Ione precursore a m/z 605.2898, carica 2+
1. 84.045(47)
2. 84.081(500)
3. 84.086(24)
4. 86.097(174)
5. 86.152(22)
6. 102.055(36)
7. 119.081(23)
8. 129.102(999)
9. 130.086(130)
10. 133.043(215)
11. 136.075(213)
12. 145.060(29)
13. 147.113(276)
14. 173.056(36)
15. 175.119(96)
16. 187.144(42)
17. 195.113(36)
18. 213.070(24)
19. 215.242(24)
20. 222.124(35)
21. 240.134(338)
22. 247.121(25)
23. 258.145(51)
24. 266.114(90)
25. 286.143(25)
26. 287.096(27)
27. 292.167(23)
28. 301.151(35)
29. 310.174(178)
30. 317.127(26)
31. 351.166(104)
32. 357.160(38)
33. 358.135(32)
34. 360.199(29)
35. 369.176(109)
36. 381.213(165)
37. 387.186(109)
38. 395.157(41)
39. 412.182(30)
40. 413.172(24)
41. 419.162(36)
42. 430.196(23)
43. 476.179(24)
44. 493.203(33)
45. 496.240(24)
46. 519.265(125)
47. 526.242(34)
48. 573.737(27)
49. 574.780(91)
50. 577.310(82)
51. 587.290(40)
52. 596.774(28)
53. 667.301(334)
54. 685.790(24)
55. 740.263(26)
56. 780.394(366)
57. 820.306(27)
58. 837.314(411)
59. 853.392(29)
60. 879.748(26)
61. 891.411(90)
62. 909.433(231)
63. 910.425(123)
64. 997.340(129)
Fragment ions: y1 (147.113); y2 (310.174); y3 (381.213); y4 (496.240); y6 (667.301); y7 (780.394); y8 (909.433); y9^2 (519.265); b1 (173.056); b2 (301.151); b3 (430.196); y1-H2O (129.102); y1-NH3 (130.086); y2-H2O (292.167); y8-H2O (891.411); b3-H2O (412.182); b3-NH3 (413.172); b4-NH3 (526.242); a1 (145.060); prec-NH3^2 (596.774); internal GND (287.096); internal GNDA (358.135); Imm-E-H2O (84.045); Imm-K-NH3 (84.081); Imm-L/I (86.097); Imm-E (102.055); Imm-Y (136.075)
Likeliest peptide: (carb)-EKELGNDAYK, 99%
PTMs: carbamylation on the N-terminus | Monoisotopic mass: 1208.5673 Da | Error: -1.9 ppm | Matched intensity: 61% | Protein match: Stress-induced-phosphoprotein 1 (STIP1, P31948) | Protein positions: 228-237 | Species: Homo sapiens | Precursor neutral mass: 1208.565 Da | Order not shown by the fragments: G5-N6

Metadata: Species sampled: Homo sapiens. Recorded for this sample: material: cultured cells; fraction: HILIC fraction 12. Digestion: trypsin. The peptide ions were fragmented by HCD.